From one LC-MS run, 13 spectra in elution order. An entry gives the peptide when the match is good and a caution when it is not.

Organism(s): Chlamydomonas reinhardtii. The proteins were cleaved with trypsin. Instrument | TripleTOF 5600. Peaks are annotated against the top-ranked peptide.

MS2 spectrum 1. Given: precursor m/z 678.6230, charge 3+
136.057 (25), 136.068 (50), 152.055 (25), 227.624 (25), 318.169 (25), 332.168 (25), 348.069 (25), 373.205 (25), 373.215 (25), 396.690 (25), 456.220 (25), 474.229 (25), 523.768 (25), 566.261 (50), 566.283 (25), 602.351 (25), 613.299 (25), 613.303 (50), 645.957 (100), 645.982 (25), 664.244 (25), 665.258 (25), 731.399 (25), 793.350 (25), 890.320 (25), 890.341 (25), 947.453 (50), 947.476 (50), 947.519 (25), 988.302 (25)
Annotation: 373.205 y3; 474.229 y8²⁺; 523.768 y9²⁺; 602.351 y5; 645.957 parent-H3PO4³⁺; 664.244 b6-H3PO4; 731.399 y6; 890.341 b8-H3PO4; 947.476 y8; 988.302 b8
Ranking:
- RAAS(+79.97)ES(+79.97)PEVSEETKPEK, fairly confident, 90%
Monoisotopic mass: 2032.8392 Da
Precursor mass error: +3.9 ppm
Explained intensity: 37%

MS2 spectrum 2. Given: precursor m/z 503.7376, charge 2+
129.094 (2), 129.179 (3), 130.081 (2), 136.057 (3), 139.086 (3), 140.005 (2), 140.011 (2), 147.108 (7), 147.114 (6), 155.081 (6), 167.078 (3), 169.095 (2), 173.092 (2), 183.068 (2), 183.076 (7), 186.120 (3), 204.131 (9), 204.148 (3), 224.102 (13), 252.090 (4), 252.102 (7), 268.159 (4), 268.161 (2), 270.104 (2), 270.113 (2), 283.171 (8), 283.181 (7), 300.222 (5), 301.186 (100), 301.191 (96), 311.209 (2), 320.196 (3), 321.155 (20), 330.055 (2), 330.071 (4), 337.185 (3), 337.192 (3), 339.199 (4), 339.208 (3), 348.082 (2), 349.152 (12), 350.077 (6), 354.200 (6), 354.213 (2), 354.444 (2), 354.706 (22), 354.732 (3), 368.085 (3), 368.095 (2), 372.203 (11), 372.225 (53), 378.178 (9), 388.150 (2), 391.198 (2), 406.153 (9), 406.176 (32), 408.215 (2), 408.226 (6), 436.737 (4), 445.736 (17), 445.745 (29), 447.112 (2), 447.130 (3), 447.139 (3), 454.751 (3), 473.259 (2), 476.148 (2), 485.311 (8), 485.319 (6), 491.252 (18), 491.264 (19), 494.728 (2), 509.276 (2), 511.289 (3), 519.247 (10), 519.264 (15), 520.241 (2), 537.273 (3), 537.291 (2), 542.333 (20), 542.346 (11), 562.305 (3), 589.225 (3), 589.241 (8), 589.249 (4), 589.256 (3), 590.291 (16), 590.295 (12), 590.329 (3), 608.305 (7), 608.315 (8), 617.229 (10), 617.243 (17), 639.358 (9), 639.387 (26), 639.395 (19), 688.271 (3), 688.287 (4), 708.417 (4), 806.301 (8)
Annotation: 147.114 y1; 173.092 a2; 183.076 b2-H2O; 301.186 y3; 320.196 y7²⁺; 350.077 b3-H2O; 354.213 y4-H2O; 354.706 y8-H3PO4²⁺; 368.085 b3; 372.225 y4; 447.130 b4-H2O; 454.751 parent-H3PO4²⁺; 485.311 y5; 494.728 parent-H2O²⁺; 537.273 b6-H3PO4; 542.333 y6; 608.305 b7-H3PO4; 617.229 b6-H2O; 639.387 y7; 688.271 b7-H2O; 708.417 y8-H3PO4
Ranking:
- EAS(+79.97)PGLAPGK, confident, 99%
Monoisotopic mass: 1005.4532 Da
Precursor mass error: +7.4 ppm
Explained intensity: 32%

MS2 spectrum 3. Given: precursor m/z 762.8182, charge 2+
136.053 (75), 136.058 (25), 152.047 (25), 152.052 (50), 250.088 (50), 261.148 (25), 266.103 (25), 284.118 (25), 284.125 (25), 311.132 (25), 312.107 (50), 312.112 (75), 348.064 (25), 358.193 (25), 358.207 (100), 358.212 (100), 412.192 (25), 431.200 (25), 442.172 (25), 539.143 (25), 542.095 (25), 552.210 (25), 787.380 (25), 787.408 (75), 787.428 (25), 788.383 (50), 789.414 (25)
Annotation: 358.207 y4; 539.143 b4; 787.408 y9
Ranking:
- (+42.01)-AS(+79.97)EEQAPSSGTPGGK, tentative, 60%

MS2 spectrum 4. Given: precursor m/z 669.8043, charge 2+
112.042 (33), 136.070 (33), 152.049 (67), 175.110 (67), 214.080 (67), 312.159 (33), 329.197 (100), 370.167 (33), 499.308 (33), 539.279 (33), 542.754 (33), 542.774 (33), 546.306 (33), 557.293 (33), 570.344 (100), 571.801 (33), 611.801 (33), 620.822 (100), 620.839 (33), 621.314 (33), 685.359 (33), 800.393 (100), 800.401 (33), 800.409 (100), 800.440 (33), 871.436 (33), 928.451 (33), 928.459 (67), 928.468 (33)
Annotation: 329.197 y3; 370.167 b5-H3PO4; 499.308 y5; 542.754 y12-H3PO4²⁺; 570.344 y6; 685.359 y7; 800.393 y8; 871.436 y9; 928.451 y10
Ranking:
- VGSS(+79.97)GADDAAVGPR, tentative, 60%
- VGS(+79.97)SGADDAAVGPR, doubtful, 30%
Localization is not certain.

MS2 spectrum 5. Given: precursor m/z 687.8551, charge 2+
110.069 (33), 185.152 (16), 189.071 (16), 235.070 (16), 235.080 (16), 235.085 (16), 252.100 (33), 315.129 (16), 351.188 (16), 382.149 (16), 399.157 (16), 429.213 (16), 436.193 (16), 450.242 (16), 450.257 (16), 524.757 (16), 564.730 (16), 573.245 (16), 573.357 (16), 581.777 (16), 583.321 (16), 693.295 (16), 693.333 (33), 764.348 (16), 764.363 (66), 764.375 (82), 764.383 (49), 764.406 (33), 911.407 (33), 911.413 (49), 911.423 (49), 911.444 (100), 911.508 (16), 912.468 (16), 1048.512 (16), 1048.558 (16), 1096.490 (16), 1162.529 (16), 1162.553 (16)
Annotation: 110.069 imm(H); 315.129 int. ANE; 450.242 y3; 524.757 y8²⁺; 581.777 y9²⁺; 693.333 y5; 764.363 y6; 911.444 y7; 1048.512 y8; 1162.529 y9
Ranking:
- LVNHFANEFQR, confident, 99%
Monoisotopic mass: 1373.6840 Da
Precursor mass error: +8.4 ppm
Explained intensity: 32%

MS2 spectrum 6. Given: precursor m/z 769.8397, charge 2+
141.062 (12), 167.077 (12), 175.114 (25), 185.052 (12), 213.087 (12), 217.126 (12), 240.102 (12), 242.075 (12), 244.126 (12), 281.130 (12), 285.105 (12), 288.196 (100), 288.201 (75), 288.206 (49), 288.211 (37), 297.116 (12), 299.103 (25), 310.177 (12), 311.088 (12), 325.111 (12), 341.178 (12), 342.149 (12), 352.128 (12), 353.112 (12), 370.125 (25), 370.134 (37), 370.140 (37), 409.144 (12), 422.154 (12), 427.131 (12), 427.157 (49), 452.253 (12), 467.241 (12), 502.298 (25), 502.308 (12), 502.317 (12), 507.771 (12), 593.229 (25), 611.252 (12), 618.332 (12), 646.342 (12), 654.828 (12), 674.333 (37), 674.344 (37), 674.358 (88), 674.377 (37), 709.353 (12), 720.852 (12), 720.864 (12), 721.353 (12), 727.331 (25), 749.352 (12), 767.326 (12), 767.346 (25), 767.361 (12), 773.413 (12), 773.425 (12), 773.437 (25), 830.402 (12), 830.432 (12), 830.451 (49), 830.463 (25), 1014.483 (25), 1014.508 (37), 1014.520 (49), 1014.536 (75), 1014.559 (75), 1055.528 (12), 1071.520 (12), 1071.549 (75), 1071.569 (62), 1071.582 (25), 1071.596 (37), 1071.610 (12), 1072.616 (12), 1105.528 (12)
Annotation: 288.201 y2; 299.103 b4-H3PO4; 370.134 b5-H3PO4; 427.157 b6-H3PO4; 502.298 y4; 507.771 y10²⁺; 611.252 b8-H3PO4; 674.344 y6; 767.326 b10-H3PO4; 773.413 y7; 830.432 y8; 1014.520 y10; 1071.549 y11
Ranking:
- GGDS(+79.97)AGPSGVGDVDLR, confident, 99%
Monoisotopic mass: 1537.6410 Da
Precursor mass error: +15.5 ppm
Explained intensity: 23%

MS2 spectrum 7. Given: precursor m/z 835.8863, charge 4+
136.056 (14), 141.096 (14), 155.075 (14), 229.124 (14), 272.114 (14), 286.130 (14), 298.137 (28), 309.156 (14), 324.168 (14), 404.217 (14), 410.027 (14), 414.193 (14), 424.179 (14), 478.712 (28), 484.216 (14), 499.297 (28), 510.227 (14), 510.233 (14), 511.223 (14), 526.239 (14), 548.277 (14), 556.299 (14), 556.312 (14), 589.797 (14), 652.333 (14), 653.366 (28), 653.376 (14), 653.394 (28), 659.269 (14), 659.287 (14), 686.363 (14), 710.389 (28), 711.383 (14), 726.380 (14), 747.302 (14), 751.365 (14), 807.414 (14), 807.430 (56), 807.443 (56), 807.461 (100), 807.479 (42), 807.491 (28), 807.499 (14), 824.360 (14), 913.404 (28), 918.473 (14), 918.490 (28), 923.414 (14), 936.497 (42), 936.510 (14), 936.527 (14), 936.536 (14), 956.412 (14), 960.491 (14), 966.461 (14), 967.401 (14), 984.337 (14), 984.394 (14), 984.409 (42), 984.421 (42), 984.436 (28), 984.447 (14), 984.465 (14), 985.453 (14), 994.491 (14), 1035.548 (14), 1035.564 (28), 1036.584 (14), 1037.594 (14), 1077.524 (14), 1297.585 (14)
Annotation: 309.156 int. PGPG; 404.217 y9²⁺; 499.297 y5; 556.312 y6; 653.366 y7; 659.269 b5; 710.389 y8; 747.302 b14-H3PO4²⁺; 807.430 y9; 918.473 y10-H2O; 936.497 y10; 967.401 b18²⁺; 984.409 b9-H3PO4; 1035.548 y11
Ranking:
- EREDEQGS(+79.97)APPEADAAAEAATEVEPGPGPSPAK, fairly confident, 90%
Monoisotopic mass: 3339.4416 Da
Precursor mass error: +22.3 ppm
Explained intensity: 24%

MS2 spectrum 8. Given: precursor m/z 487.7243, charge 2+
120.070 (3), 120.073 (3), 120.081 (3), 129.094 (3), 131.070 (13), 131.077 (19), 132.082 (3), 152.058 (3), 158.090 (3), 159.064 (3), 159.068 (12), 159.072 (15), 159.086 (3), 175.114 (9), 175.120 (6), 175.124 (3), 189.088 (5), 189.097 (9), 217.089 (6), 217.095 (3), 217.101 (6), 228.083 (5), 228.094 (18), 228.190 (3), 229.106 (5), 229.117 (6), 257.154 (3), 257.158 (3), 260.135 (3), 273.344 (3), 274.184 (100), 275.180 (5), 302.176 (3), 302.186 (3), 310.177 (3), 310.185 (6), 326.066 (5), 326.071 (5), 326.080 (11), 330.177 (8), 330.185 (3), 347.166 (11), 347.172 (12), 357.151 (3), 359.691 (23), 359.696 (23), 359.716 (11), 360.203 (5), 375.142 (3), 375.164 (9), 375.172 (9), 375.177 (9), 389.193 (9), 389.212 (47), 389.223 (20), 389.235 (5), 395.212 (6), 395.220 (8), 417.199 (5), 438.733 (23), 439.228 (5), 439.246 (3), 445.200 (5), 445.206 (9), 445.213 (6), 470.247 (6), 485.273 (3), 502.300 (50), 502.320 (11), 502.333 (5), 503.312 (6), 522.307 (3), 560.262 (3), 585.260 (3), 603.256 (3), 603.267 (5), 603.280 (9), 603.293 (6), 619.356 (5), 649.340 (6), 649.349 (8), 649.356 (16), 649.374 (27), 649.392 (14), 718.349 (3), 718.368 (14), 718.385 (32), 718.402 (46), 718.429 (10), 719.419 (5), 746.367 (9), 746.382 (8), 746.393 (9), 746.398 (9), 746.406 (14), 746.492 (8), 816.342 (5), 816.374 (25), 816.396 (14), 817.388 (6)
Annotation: 120.081 imm(F); 158.090 y1-NH3; 175.120 y1; 228.094 b3-H3PO4; 257.158 y2-NH3; 274.184 y2; 326.071 b3; 359.696 y6-H3PO4²⁺; 375.164 b4-H3PO4; 389.212 y3; 395.220 y7-H3PO4²⁺; 438.733 parent-H3PO4²⁺; 485.273 y4-NH3; 502.300 y4; 603.280 b6-H3PO4; 649.374 y5; 718.385 y6-H3PO4; 816.374 y6
Ranking:
- SAS(+79.97)FLDVR, confident, 98%
Monoisotopic mass: 973.4270 Da
Precursor mass error: +7.2 ppm
Explained intensity: 39%

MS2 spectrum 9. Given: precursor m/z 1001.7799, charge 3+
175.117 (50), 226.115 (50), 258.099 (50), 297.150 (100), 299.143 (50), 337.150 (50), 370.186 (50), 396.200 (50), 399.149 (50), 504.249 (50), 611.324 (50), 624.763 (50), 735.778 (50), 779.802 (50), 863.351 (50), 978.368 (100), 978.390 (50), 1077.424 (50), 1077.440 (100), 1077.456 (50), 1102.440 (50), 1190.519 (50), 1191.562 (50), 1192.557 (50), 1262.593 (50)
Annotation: 175.117 y1; 337.150 b3; 504.249 y4; 735.778 b14-NH3²⁺; 779.802 b15²⁺; 863.351 y7; 978.368 y8; 1077.440 y9; 1190.519 y10
Ranking:
- (-17.03)-QQPAGDKS(+79.97)PEEADAAALALVDDEDEEAR, fairly confident, 90%
Monoisotopic mass: 3002.2666 Da
Precursor mass error: +17.1 ppm
Explained intensity: 39%

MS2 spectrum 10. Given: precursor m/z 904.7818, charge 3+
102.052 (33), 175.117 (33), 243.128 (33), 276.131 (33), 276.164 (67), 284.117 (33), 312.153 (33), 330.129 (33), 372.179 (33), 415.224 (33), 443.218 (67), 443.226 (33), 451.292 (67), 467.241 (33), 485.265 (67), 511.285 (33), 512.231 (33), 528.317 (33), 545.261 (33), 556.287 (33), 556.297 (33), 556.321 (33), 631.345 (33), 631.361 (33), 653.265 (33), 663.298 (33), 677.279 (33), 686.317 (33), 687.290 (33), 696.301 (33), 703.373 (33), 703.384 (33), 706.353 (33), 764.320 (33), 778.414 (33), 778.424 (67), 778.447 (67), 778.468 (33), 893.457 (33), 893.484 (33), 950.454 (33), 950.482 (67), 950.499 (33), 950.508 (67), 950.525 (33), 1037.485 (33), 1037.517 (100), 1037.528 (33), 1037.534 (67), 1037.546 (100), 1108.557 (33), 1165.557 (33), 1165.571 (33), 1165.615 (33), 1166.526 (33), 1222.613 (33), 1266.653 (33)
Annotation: 175.117 y1; 276.164 y2; 330.129 int. AEE; 372.179 int. EEL; 443.218 b4; 485.265 int. EELI; 556.297 b5; 631.345 y5; 778.424 y6; 893.457 y7; 950.482 y8; 1037.517 y9; 1108.557 y10; 1165.557 y11
Ranking:
- IAEELIFGEDDITTGASGDFQQVTR, fairly confident, 90%
Monoisotopic mass: 2711.2926 Da
Precursor mass error: +11.4 ppm
Explained intensity: 30%

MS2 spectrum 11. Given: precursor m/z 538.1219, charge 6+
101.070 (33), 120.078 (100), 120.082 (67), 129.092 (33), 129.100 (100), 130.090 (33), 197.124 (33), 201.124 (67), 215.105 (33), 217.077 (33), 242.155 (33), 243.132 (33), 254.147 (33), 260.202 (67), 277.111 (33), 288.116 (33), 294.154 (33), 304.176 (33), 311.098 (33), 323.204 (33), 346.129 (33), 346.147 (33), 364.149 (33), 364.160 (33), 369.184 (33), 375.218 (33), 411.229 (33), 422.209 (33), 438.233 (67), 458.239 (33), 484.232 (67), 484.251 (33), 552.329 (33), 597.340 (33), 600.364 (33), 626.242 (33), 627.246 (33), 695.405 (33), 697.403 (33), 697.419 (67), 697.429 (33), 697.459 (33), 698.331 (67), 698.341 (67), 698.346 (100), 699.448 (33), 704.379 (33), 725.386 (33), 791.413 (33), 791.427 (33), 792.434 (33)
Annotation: 101.070 imm(Q); 120.082 imm(F); 215.105 b2; 375.218 y3; 411.229 b4; 600.364 y5; 697.429 y6; 698.331 b7; 791.427 y15²⁺
Ranking:
- VDPVTGEIAGVFESIQPSDTDLGAKPPKDIK, tentative, 60%

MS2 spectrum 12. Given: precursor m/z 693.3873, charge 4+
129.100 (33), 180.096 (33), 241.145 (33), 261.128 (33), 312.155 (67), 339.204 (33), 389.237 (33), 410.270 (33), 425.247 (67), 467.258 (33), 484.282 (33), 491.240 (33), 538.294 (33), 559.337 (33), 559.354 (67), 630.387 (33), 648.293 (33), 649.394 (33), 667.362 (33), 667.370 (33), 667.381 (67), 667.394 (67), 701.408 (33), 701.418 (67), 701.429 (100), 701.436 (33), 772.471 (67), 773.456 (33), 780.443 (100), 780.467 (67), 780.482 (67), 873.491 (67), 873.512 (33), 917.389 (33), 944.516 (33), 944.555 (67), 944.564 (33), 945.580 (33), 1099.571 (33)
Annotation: 312.155 int. PDV; 339.204 b4-NH3; 389.237 y3; 559.337 y5; 630.387 y6; 667.381 b7; 701.418 y7; 772.471 y8; 780.467 b8; 873.512 y9; 944.555 y10
Ranking:
- AGVKPDVILM(+15.99)GTGSELELATAAAGILEK, fairly confident, 90%
Monoisotopic mass: 2769.4834 Da
Precursor mass error: +13.2 ppm
Explained intensity: 31%

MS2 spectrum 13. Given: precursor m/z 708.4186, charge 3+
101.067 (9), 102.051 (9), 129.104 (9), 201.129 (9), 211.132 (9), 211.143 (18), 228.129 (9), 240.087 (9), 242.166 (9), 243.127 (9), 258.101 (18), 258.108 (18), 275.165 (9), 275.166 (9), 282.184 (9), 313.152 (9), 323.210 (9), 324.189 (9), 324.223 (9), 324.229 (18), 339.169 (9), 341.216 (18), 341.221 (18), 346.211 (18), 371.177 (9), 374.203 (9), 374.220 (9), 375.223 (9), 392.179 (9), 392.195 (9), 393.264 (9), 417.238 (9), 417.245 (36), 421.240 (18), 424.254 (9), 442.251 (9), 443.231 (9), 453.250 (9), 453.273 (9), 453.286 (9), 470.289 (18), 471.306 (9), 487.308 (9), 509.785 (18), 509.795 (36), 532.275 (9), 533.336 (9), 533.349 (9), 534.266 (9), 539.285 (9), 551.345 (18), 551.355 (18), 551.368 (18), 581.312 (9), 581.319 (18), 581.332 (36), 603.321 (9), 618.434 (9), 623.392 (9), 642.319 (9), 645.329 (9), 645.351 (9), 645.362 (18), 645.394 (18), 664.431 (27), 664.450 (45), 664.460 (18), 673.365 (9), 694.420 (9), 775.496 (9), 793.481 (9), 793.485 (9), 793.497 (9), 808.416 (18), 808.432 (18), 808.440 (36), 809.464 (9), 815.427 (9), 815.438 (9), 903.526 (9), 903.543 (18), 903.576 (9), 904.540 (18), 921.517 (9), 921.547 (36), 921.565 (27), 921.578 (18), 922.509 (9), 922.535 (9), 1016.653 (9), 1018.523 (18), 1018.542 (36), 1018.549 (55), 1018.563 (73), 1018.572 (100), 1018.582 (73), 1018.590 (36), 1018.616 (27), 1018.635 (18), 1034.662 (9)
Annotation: 129.104 y1-H2O; 258.108 int. DAA; 282.184 int. LAP; 323.210 b3-H2O; 324.189 b3-NH3; 324.229 int. LPL; 341.216 b3; 346.211 y4; 417.245 y5; 421.240 b4-NH3; 453.273 int. PLLE; 509.785 y10²⁺; 532.275 y6; 533.349 b5-H2O; 551.355 b5; 581.332 int. PLLEQ; 645.362 y7; 664.431 b6; 694.420 int. PLLEQL; 793.481 b7; 808.416 y8; 903.526 b8-H2O; 921.517 y9; 921.547 b8; 1018.563 y10
Ranking:
- QVLPLLEQLAPLYLDAAAGK, confident, 99%
Monoisotopic mass: 2122.2038 Da
Precursor mass error: +14.2 ppm
Explained intensity: 28%